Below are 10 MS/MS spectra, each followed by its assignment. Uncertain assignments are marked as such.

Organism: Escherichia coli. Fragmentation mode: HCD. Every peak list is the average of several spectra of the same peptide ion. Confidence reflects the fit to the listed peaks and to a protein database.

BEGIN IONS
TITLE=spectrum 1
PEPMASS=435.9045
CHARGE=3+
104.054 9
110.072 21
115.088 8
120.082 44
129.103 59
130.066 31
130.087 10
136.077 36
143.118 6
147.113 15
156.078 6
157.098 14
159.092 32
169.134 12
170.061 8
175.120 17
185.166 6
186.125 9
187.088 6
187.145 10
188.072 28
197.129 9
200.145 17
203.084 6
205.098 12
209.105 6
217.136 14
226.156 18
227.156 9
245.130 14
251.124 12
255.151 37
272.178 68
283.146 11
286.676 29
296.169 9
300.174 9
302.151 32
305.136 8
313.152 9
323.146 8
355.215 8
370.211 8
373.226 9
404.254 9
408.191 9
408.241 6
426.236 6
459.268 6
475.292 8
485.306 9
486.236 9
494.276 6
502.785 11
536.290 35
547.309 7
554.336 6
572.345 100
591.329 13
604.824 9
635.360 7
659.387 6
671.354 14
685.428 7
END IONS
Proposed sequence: KPFYVGKPSPW
ID confidence: confident
Annotated peaks: 120.082: Imm-F; 136.077: Imm-Y; 536.290: b4; 159.092: Imm-W; 302.151: y2; 226.156: b2; 671.354: y6; 205.098: y1; 502.785: b9++; 373.226: b3; 486.236: y4; 408.191: internal PFY; 355.215: b3-H2O; 370.211: internal GKPS; 635.360: b5; 494.276: b9-NH3++; 187.088: y1-H2O; 459.268: b8++

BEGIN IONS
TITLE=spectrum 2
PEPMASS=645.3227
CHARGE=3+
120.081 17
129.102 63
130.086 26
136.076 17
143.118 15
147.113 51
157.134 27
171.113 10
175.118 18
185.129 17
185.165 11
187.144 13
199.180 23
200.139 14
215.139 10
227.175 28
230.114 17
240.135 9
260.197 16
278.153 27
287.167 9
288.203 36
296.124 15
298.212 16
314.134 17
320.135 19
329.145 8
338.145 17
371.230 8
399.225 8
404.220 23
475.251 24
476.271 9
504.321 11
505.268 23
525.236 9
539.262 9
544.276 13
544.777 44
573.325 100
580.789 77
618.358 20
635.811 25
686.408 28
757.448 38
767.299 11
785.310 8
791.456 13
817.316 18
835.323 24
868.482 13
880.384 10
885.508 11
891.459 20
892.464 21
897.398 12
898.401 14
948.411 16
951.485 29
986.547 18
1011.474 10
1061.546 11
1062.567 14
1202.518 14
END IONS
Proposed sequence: KQDESC(cam)SLTQALPSELK
ID confidence: confident
Annotated peaks: 573.325: y5; 129.102: y1-H2O; 147.113: y1; 757.448: y7; 686.408: y6; 130.086: y1-NH3; 835.323: b7; 986.547: y9; 817.316: b7-H2O; 120.081: b2-H2O++; 314.134: internal PSE; 260.197: y2; 948.411: b8; 296.124: internal PSE-H2O; 868.482: y8-NH3; 885.508: y8; 476.271: y4; 525.236: b9++; 287.167: y5++; 240.135: b2-NH3; 371.230: y3-H2O

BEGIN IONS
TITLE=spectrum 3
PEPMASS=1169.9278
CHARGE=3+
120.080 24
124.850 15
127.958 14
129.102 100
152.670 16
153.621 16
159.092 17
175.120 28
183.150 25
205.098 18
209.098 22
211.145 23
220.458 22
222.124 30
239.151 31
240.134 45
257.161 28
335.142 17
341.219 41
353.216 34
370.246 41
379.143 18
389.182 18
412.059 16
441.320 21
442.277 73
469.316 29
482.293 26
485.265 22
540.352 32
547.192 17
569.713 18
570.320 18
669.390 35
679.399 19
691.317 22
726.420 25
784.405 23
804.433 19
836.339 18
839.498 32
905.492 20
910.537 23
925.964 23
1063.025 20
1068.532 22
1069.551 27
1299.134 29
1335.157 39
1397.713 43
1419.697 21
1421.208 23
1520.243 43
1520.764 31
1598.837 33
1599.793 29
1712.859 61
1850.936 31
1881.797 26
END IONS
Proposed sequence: KQLVAEGIAAIQC(cam)GAFHNTTGGLTYFN(deam)TTPLGR
ID confidence: tentative
Close rivals: KQLVAEGIAAIQC(cam)GAFHN(deam)TTGGLTYFNTTPLGR (tentative)
Annotated peaks under the best match: 442.277: y4; 240.134: b2-NH3; 1520.243: y29++; 1397.713: y13; 341.219: internal QLV; 370.246: b3; 1335.157: y25++; 669.390: b6; 353.216: b3-NH3; 839.498: b8; 540.352: b5; 239.151: b2-H2O; 1850.936: y17; 1520.764: y29++ iso1; 469.316: b4; 1599.793: y15; 257.161: b2; 175.120: y1; 1069.551: y9; 482.293: b10-H2O++; 726.420: b7; 183.150: internal PL-CO; 120.080: b2-H2O++; 211.145: internal PL; 925.964: y17++; 910.537: b9; 441.320: a4

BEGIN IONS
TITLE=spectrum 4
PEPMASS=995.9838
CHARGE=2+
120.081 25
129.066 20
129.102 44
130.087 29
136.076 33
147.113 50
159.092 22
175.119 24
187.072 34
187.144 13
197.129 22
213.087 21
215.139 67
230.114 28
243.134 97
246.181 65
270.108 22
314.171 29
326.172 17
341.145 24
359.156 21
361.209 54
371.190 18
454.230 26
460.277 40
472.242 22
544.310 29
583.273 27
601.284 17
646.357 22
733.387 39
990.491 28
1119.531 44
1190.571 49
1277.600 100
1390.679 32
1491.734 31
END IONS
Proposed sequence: LEAGETLSAEEQSWVDVK
ID confidence: confident
Annotated peaks: 1277.600: y11; 243.134: b2; 215.139: a2; 246.181: y2; 361.209: y3; 147.113: y1; 1190.571: y10; 1119.531: y9; 129.102: y1-H2O; 460.277: y4; 733.387: y6; 187.072: internal GE; 1390.679: y12; 1491.734: y13; 130.087: y1-NH3; 314.171: b3; 990.491: y8; 583.273: b6-H2O; 646.357: y5; 159.092: Imm-W; 359.156: internal AGET; 129.066: internal AG; 371.190: b4; 601.284: b6

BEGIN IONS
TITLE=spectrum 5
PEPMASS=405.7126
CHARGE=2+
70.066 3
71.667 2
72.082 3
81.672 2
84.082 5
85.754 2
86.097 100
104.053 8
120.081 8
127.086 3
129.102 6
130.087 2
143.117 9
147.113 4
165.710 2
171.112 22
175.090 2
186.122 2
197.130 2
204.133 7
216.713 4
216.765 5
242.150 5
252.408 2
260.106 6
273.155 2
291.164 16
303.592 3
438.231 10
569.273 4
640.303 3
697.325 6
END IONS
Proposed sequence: LGAMFSGK
ID confidence: confident
Annotated peaks: 86.097: Imm-L/I; 171.112: b2; 291.164: y3; 438.231: y4; 143.117: a2; 120.081: Imm-F; 104.053: Imm-M; 204.133: y2; 260.106: internal GAM; 697.325: y7; 129.102: y1-H2O; 242.150: b3; 84.082: Imm-K-NH3; 147.113: y1; 569.273: y5; 640.303: y6; 186.122: y2-H2O; 273.155: y3-H2O; 130.087: y1-NH3

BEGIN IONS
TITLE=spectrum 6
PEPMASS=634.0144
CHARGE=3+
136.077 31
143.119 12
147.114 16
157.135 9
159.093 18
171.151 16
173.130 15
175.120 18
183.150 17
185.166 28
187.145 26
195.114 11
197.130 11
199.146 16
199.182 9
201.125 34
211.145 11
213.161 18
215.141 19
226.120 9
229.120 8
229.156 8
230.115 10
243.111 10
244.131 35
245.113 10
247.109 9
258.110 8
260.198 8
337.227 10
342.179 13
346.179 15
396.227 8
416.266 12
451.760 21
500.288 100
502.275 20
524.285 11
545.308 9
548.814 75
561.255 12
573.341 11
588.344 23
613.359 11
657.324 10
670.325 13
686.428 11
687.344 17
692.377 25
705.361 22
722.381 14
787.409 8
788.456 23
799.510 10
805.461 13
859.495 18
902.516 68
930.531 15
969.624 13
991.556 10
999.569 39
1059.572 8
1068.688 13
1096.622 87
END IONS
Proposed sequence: LARVWSQEAASIAQEIK
ID confidence: leaning
Close rivals: VLAGVWSQEAASIAQEIK (doubtful)
Annotated peaks under the best match: 692.377: b13++; 788.456: y7; 588.344: y5; 859.495: y8; 159.093: Imm-W; 147.114: y1; 930.531: y9; 230.115: internal AAS; 157.135: a2; 1059.572: y10; 260.198: y2

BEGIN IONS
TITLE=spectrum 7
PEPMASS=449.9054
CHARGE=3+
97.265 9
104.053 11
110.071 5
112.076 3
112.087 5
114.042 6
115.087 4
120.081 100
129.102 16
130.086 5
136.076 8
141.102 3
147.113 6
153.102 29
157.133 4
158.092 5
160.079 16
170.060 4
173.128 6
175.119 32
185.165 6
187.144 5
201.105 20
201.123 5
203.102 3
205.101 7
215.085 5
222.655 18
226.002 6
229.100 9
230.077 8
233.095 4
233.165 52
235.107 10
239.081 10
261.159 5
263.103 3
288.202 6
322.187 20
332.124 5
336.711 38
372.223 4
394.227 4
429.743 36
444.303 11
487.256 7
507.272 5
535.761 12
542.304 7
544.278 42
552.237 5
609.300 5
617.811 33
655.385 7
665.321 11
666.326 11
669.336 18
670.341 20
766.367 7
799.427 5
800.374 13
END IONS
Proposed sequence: LFNDADIDRIR
ID confidence: confident
Annotated peaks: 120.081: Imm-F; 233.165: a2; 544.278: y9++; 336.711: y5++; 429.743: y7++; 617.811: y10++; 175.119: y1; 222.655: y3++; 535.761: y9-NH3++; 444.303: y3; 230.077: internal ND; 542.304: y4-NH3; 487.256: y8++; 655.385: y5-NH3; 288.202: y2; 158.092: y1-NH3; 609.300: y10-NH3++; 261.159: b2; 112.087: Imm-R-NH3; 394.227: y6++

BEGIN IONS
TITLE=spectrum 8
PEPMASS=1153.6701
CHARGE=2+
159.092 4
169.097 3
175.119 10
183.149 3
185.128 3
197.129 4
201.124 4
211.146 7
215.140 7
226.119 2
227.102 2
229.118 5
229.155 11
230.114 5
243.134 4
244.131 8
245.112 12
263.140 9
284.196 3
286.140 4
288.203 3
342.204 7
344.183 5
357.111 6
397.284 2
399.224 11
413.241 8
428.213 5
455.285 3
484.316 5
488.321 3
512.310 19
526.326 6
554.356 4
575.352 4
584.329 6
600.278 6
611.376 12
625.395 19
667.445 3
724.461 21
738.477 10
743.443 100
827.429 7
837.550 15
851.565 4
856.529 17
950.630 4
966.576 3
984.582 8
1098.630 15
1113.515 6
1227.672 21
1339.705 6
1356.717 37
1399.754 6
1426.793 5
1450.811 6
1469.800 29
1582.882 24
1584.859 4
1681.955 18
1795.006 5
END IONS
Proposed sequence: LAVDLIVLLEENQIPASTVLR
ID confidence: confident
Annotated peaks: 743.443: y7; 1356.717: y12; 1469.800: y13; 1582.882: y14; 724.461: b7; 1227.672: y11; 512.310: b5; 625.395: b6; 1681.955: y15; 856.529: y8; 837.550: b8; 1098.630: y10; 399.224: b4; 175.119: y1; 984.582: y9; 215.140: internal LE-CO; 211.146: internal IP; 342.204: internal DLI; 1450.811: b13; 484.316: a5; 229.118: internal DL; 575.352: y5; 286.140: internal AVD; 243.134: internal LE; 950.630: b9; 201.124: internal TV; 455.285: internal VLLE; 288.203: y2; 183.149: internal IP-CO; 966.576: y9-H2O; 185.128: b2; 284.196: b3; 169.097: internal PA; 488.321: y4

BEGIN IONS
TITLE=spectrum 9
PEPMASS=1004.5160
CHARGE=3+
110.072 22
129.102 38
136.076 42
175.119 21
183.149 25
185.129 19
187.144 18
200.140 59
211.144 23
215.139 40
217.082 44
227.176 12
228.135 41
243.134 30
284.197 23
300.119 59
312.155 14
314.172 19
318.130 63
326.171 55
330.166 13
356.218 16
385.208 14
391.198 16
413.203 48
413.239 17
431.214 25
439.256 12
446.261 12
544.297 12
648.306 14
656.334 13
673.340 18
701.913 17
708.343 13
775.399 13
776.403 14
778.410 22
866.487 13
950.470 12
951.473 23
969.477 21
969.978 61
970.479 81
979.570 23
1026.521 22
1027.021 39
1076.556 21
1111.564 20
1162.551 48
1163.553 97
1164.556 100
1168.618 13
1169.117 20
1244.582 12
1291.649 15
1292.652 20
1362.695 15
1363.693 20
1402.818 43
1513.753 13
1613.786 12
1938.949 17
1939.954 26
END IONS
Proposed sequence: KGPLFPLNSLMYHGIVSAENAYYGLEK
ID confidence: tentative
Annotated peaks: 413.203: y7-H2O++; 136.076: Imm-Y; 129.102: y1-H2O; 778.410: b14++; 110.072: Imm-H; 1076.556: b20-NH3++; 1111.564: b21-H2O++; 1513.753: y14; 446.261: y4; 1244.582: y11

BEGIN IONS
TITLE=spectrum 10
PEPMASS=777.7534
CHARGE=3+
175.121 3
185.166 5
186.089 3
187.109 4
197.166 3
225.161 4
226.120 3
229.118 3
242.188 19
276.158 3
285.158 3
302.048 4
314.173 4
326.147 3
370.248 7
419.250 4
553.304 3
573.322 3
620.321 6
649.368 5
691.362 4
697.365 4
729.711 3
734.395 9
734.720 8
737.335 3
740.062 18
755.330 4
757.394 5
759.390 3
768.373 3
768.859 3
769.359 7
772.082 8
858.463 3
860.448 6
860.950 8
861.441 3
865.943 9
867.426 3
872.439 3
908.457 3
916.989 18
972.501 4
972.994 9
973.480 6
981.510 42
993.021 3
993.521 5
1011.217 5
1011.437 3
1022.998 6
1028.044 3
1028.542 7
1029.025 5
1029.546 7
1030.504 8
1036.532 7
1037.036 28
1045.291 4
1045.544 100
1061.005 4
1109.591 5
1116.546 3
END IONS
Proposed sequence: LKQELNYLWREERPEVTK
ID confidence: fairly confident
Annotated peaks: 1045.544: y16++; 981.510: y15++; 1037.036: y16-NH3++; 242.188: b2; 740.062: y17+++; 916.989: y14++; 972.994: y15-NH3++; 860.950: y13++ iso1; 772.082: prec-NH3+++; 370.248: b3; 1036.532: y16-H2O++; 860.448: y13++; 973.480: y15-NH3++ iso1; 993.521: b15++ iso1; 1109.591: y17++; 697.365: y16+++; 972.501: y15-H2O++; 225.161: b2-NH3; 858.463: y7; 573.322: y5; 993.021: b15++; 229.118: internal EV; 861.441: y13++ iso2